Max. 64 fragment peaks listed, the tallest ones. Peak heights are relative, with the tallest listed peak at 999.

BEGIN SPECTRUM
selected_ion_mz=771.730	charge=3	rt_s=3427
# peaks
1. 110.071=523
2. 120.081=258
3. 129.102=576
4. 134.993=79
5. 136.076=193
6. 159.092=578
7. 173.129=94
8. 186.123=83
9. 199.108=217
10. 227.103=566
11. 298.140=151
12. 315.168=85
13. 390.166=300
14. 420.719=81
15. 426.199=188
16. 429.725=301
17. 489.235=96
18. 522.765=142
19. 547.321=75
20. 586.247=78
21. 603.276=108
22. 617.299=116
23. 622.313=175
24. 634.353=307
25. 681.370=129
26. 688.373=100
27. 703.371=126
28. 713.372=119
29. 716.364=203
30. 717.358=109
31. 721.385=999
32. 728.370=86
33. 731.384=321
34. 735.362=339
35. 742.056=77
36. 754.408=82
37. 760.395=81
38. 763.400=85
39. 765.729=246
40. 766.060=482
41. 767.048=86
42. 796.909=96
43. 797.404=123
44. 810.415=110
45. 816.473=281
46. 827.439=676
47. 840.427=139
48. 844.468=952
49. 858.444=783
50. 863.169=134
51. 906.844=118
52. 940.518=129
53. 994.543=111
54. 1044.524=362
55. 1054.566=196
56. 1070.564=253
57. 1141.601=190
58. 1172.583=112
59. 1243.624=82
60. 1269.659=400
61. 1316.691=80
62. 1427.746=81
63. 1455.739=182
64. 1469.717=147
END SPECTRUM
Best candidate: RWLSTSIPEAQWHSSLARTS (confidence 0.90)
Elemental formula: C102H157N31O31
Intensity explained: 74%
Protein: Fatty acid synthase (FASN, P49327)
Residues the ladder does not order: R1-S6, P8-E9, L16-S20
Identified fragments:
721.39  y7
844.47  b7
858.44  y8
827.44  b7-NH3
159.09  imm(W)
227.10  internal-PE
110.07  imm(H)
766.06  precursor-NH3+++
1269.66  b11
1044.52  y9
735.36  y13++
731.38  b6
634.35  y6
429.73  y8++
816.47  a7
1070.56  b9
765.73  precursor-H2O+++
199.11  internal-PE-CO
1141.60  b10
426.20  internal-PEAQ
1455.74  b12
622.31  y11++
298.14  internal-PEA
1469.72  y13
522.77  y9++
840.43  b14++
703.37  y7-H2O
797.40  b13++ 13C
713.37  b6-H2O
1172.58  y10
796.91  b13++
728.37  b12++
1243.62  y11
1427.75  a12
420.72  y8-H2O++
547.32  y5

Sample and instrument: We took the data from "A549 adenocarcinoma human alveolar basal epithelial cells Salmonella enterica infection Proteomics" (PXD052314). Organisms in this study: Escherichia coli and Homo sapiens. The study asks whether proteasome-derived peptides act as antimicrobial defense peptides and how proteasome composition changes during bacterial infection. A549 lung epithelial cells were infected with Salmonella enterica for 1 or 4 hours in triplicate and analysed by whole-cell shotgun proteomics, peptidomics of proteasome-derived peptides (MAPP) and proteasome pull-down proteomics. Sample conditions: strain: A549; material: cells. A protease was not used on the sample before the peptides were measured. Instrument used: Orbitrap Exploris 480. Fragmentation used: HCD.